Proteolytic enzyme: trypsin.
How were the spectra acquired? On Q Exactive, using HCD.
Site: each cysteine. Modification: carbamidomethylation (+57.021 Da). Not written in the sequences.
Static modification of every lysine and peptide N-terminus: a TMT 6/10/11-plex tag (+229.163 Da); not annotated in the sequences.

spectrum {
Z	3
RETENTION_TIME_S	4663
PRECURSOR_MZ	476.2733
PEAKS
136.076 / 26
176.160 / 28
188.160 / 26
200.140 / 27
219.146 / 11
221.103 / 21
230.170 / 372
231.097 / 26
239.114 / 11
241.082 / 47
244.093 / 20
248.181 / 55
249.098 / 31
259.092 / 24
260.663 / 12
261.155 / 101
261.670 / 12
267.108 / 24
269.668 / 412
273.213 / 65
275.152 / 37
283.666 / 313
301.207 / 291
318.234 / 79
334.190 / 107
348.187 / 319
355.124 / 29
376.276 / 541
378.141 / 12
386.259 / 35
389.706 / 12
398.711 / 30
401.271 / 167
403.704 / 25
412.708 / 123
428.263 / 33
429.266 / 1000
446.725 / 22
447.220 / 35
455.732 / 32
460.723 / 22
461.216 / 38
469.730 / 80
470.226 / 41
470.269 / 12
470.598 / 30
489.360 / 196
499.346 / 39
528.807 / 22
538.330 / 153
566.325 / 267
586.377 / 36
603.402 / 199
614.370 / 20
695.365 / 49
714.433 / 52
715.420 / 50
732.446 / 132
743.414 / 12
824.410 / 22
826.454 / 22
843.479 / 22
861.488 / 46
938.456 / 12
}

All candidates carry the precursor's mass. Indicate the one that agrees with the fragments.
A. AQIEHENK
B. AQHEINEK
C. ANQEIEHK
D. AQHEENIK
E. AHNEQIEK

D - AQHEENIK.

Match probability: 99%
Matched peaks:
y1 376.276
y2 489.360
y3 603.402
y4 732.446
y5 861.488
b1 301.207
b2 429.266
b3 566.325
b3^2+ 283.666
b4 695.365
b4^2+ 348.187
b5 824.410
b5^2+ 412.708
b6 938.456
b6^2+ 469.730
y3-NH3 586.377
y4-H2O 714.433
y4-NH3 715.420
y5-H2O 843.479
b3-NH3^2+ 275.152
b5-H2O^2+ 403.704
b6-H2O^2+ 460.723
b6-NH3^2+ 461.216
a1 273.213
a2 401.271
a3 538.330
prec-H2O^3+ 470.269
prec-NH3^3+ 470.598
int EE-CO 231.097
int HE-CO 239.114
int EE-H2O 241.082
int EN 244.093
int HE-H2O 249.098
int EE 259.092
int HE 267.108
whole tag 230.170